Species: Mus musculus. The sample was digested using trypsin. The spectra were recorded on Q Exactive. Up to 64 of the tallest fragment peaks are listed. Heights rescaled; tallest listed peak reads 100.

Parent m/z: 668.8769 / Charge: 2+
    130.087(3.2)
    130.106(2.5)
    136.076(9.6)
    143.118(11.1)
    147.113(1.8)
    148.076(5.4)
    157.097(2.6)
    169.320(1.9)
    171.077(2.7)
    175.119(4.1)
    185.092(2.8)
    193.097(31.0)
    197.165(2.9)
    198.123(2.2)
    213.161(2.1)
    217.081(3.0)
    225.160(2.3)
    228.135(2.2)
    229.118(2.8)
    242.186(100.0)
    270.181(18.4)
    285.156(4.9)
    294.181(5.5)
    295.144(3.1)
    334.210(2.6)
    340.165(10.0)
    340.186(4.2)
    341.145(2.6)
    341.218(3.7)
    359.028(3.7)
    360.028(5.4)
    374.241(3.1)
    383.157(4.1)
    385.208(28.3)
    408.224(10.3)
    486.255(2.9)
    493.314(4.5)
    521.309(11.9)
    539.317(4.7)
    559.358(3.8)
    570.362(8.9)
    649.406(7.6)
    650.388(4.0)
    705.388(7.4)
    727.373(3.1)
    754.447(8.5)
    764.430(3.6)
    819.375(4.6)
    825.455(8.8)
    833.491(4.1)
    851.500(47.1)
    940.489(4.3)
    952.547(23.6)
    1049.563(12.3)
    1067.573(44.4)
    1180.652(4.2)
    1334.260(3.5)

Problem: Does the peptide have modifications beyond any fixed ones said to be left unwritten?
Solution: Yes, report carbamidomethylation on the N-terminus.

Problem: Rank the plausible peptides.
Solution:
1) [Carbamidomethyl]-VLDTPSPPVNLK, 0.85
2) other, 0.15

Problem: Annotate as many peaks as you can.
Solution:
147.113 → y1
374.241 → y3
570.362 → y5
334.210 → y6++
754.447 → y7
851.500 → y8
952.547 → y9
1067.573 → y10
1180.652 → y11
157.097 → b1
270.181 → b2
385.208 → b3
486.255 → b4
130.087 → y1-NH3
650.388 → y6-NH3
833.491 → y8-H2O
1049.563 → y10-H2O
242.186 → a2
185.092 → int PS
217.081 → int DT
228.135 → int NL
229.118 → int LD
294.181 → int PPV
408.224 → int PPVN
521.309 → int PPVNL

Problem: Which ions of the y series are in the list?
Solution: y1, y3, y5, y6, y7, y8, y9, y10 and y11.

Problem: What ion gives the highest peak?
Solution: The ion a2 accounts for m/z 242.186: the first 2 residues (VL), charge 1+, minus CO.

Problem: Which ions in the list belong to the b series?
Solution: b1, b2, b3 and b4.